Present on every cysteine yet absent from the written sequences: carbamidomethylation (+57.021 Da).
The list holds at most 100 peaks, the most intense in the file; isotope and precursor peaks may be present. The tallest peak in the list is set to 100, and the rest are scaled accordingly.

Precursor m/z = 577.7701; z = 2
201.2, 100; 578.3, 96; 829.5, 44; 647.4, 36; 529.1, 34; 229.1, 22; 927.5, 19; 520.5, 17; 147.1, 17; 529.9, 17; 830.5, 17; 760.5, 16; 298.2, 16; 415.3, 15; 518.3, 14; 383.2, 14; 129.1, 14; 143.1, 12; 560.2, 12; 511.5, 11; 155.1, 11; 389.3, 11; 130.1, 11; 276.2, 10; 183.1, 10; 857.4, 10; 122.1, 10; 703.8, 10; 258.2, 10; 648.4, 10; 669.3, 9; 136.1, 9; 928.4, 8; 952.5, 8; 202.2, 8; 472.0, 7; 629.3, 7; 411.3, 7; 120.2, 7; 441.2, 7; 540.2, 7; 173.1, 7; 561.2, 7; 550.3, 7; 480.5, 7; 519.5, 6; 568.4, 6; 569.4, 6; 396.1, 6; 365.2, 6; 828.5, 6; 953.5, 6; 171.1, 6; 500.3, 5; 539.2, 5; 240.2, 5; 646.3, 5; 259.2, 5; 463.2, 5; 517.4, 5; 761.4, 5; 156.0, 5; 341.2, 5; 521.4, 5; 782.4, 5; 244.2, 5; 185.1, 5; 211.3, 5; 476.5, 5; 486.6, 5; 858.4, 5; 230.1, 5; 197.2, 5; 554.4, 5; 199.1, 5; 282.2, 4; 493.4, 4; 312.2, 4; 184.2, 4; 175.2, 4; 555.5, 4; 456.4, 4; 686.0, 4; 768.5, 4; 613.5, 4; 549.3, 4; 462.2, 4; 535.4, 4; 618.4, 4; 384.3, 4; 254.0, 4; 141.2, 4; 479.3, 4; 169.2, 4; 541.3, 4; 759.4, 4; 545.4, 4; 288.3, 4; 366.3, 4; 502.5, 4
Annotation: 147.1 -> y1; 276.2 -> y2; 389.3 -> y3; 518.3 -> y4; 647.4 -> y5; 760.5 -> y6; 282.2 -> b2; 129.1 -> y1-H2O; 258.2 -> y2-H2O; 500.3 -> y4-H2O; 629.3 -> y5-H2O; 539.2 -> b5-H3PO4; 254.0 -> a2; 529.1 -> precursor-H3PO4++; 648.4 -> y5 M+1; 761.4 -> y6 M+1
Top candidate: NS(ph)ILEELEK
Match probability: 0.75
Also possible: DLS(ph)LEEIQK (confidence 0.15); NS(ph)IIEELEK (confidence 0.05)

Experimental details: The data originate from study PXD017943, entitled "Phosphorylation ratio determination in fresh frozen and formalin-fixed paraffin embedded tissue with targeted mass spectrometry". The sample was prepared from Homo sapiens. Conditions of this sample: material: formalin-fixed paraffin-embedded brain tissue; clinical group: normal brain. Measured on Orbitrap Fusion Lumos. Fragment masses are of low resolution, good to about 0.5 m/z.